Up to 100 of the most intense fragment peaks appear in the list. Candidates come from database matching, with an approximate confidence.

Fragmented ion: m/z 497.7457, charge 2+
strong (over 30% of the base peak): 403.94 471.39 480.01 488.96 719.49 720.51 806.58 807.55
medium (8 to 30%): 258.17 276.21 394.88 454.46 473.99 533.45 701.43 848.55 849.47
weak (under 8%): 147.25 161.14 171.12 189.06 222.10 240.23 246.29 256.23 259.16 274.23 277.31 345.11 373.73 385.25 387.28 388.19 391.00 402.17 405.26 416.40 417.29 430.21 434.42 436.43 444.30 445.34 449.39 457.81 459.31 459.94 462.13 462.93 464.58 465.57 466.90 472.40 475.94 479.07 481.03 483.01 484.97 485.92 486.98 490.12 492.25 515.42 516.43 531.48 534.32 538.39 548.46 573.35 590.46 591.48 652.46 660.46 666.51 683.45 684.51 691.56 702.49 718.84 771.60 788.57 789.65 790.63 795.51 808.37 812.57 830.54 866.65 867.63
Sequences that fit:
#1 STSWKEEK - very high
Modified residues: none | Precursor error: +0.1 ppm | Intensity explained: 70% | Measured neutral mass: 993.477 Da | Order not shown by the fragments: none
Peaks accounted for:
mz,ion
189.06,b2
258.17,b3-H2O
276.21,y2 or b3
387.28,y3-H2O
388.19,y3-H2O isotope
394.88,y6-H2O++
403.94,y6++
405.26,y3
444.30,b4-H2O
454.46,y7++
488.96,precursor-H2O++
515.42,y4-H2O
533.45,y4
534.32,y4 isotope
590.46,b5
591.48,b5 isotope
701.43,b6-H2O or y5-H2O
719.49,y5
720.51,y5 isotope
788.57,y6-H2O
789.65,y6-H2O isotope
806.58,y6
807.55,y6 isotope
848.55,b7
849.47,b7 isotope

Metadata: The sample under study is from Selaginella moellendorffii. Conditions of this sample: run type: fraction series; material: green tissue; extract: native protein extract, size exclusion chromatography; fraction: SEC fraction 23. The protease here was trypsin. MS instrument: Orbitrap Fusion Lumos. The fragment scans are low resolution (about ±0.5 m/z).